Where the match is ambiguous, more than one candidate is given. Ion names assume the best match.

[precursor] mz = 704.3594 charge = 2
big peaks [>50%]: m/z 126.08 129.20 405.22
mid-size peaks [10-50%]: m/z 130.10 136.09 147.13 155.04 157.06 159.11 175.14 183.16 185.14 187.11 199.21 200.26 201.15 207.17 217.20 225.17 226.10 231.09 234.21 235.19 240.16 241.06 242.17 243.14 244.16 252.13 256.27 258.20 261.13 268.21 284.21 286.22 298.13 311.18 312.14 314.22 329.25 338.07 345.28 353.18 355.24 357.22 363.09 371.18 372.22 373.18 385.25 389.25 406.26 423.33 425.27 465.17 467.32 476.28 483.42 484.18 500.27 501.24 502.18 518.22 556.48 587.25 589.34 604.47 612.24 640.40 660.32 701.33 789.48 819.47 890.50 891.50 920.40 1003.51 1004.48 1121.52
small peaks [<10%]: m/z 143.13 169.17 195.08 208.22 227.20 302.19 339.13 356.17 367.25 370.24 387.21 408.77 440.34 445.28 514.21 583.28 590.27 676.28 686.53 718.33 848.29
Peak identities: y1+ at 147.13, y2+ at 261.13, y3+ at 389.25, y5+ at 589.34, y6+ at 660.32, y7+ at 789.48, y9+ at 1003.51, b3+ at 405.22, b7+ at 819.47, y1-H2O+ at 129.20, y2-H2O+ at 243.14, y3-H2O+ at 371.18, b2-H2O+ at 217.20, b3-H2O+ at 387.21, a2+ at 207.17, b4-H2O+ or y4-H2O+ at 500.27, b4-NH3+ or y4-NH3+ at 501.24, y4+ or b4+ at 518.22, y8+ or b8+ at 890.50, b3+ isotope at 406.26, y9+ isotope at 1004.48
Putative peptide: YAK(ac)LTEAAEQNK
P(correct): 99%
Lower-ranked matches: none found
Mods: acetylation on K3
Chemical formula: C61H98N16O22
Precursor error: +0.1 ppm
Matched intensity: 30%
Bonds covered: 7 of 11
Protein match: Neurofilament medium polypeptide (Nefm, P08553)
Protein positions: 294-305
Protein's organism: Mus musculus
Precursor neutral mass: 1406.704 Da

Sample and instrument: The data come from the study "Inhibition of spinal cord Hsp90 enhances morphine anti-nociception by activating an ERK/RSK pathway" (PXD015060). Species of origin: Mus musculus. Conditions of this sample: material: spinal cord lysate; extract: SDS-PAGE gel slice, in-gel trypsin digest. Mass spectrometer used: Orbitrap Fusion Lumos. Fragments were measured at unit resolution, so match them within 0.5 m/z.